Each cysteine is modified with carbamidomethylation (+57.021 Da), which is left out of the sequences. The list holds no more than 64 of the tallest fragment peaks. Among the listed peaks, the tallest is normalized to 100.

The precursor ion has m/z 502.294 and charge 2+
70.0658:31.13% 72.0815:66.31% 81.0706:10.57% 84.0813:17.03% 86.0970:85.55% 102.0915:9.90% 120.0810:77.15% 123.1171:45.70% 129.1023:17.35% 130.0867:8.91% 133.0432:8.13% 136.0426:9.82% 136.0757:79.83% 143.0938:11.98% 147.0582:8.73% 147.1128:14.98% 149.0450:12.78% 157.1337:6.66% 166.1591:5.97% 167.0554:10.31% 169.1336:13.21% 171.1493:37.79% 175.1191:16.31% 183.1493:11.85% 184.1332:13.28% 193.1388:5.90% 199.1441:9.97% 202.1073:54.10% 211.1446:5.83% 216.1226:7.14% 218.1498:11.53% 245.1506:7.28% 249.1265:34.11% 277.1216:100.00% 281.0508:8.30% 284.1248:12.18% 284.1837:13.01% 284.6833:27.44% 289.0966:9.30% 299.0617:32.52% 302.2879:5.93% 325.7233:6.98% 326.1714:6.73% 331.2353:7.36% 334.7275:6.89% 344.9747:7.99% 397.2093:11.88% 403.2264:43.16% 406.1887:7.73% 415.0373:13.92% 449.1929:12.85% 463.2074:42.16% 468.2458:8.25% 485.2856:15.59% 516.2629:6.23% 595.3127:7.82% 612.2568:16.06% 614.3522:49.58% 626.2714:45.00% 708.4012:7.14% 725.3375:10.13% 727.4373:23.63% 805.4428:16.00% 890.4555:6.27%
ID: VVPLDYVAK - 0.99
Modified residues: none
Chemical formula: C48H78N10O13
Monoisotopic mass: 1002.5750 Da
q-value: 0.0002
Protein: Uncharacterized protein (Esi_0144_0067, D7FKJ3)
Taxon: Ectocarpus siliculosus
Neutral mass: 1002.573 Da
Peaks accounted for: y1 at 147.1128, y2 at 218.1498, y5 at 595.3127, y7 at 805.4428, y7^2 at 403.2264, b2 at 199.1441, y1-H2O at 129.1023, y1-NH3 at 130.0867, a2 at 171.1493, int PLD at 326.1714, immonium P at 70.0658, immonium V at 72.0815, immonium K-NH3 at 84.0813, immonium L/I at 86.0970, immonium Y at 136.0757

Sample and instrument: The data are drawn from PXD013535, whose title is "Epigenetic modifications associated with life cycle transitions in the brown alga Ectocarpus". Sample origin: Ectocarpus siliculosus. The sample: strain: Ec32; material: histones from isolated nuclei; extract: acid-extracted histones, SDS-PAGE gel band, protease digest. The digestion used trypsin. Fragmentation was carried out by HCD, with Q Exactive HF-X as the instrument.